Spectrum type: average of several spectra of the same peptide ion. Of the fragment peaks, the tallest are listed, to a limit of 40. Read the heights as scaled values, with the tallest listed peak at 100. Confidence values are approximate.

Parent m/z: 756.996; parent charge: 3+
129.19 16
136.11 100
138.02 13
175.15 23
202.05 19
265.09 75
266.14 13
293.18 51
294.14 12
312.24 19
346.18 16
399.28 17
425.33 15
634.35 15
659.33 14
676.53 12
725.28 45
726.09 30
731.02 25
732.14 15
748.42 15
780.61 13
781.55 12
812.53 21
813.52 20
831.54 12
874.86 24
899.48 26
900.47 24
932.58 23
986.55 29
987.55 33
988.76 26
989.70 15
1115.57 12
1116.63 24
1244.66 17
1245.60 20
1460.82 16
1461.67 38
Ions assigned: 175.15 = y1, 312.24 = y2, 425.33 = y3, 900.47 = y8, 987.55 = y9, 1116.63 = y10, 1245.60 = y11, 1461.67 = y13, 831.54 = y15++, 874.86 = y16++, 932.58 = y17++, 293.18 = b2, 676.53 = b12-H2O++, 265.09 = a2, 136.11 = imm(Y)
Putative IDs:
1. YELDSTVSEEESSSGN[Deamidated]ELHR (prob. 99%)

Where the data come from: The sample was taken from Zea mays. The method of fragmentation was HCD. MS2 resolution: low (0.5 m/z tolerance).